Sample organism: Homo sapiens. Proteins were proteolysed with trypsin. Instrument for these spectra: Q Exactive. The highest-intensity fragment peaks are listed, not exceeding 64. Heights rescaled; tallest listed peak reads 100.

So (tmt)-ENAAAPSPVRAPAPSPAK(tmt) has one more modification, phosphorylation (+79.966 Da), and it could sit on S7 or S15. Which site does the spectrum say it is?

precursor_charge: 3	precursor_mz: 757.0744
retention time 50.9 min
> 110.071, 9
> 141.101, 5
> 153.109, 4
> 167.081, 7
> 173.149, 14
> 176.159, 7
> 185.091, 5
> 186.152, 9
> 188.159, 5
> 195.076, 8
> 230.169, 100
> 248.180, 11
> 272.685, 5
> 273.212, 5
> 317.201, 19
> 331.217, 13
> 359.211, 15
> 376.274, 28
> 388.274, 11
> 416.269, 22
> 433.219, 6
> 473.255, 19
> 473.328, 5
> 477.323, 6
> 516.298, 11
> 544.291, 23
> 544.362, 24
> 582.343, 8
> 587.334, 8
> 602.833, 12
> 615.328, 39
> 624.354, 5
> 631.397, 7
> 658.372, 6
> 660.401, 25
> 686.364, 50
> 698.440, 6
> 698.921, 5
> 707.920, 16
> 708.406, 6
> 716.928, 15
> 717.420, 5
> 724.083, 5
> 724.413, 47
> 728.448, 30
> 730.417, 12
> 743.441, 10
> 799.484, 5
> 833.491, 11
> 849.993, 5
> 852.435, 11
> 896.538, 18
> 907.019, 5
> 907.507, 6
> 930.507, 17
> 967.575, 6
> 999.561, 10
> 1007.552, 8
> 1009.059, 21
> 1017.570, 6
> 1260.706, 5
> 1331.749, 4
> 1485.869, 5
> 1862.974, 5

The ions y11(2+) at 660.401, y5 at 728.448 and y7 at 896.538 fit S7 and not S15. Position of the modification: S7. Written out: (tmt)-ENAAAPS(ph)PVRAPAPSPAK(tmt).

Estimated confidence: secure
Assignments: 376.274 = y1; 544.362 = y3; 272.685 = y3(2+); 631.397 = y4; 728.448 = y5; 799.484 = y6; 896.538 = y7; 967.575 = y8; 660.401 = y11(2+); 359.211 = b1; 473.255 = b2; 544.291 = b3; 615.328 = b4; 686.364 = b5; 1485.869 = y13-H3PO4; 743.441 = y13-H3PO4(2+); 849.993 = y16-H3PO4(2+); 907.019 = y17-H3PO4(2+); 852.435 = b7-H3PO4; 602.833 = b10-H3PO4(2+); 331.217 = a1; 516.298 = a3; 587.334 = a4; 658.372 = a5; 724.413 = parent-H3PO4(3+); 167.081 = internal PS-H2O; 185.091 = internal PS; 230.169 = intact tag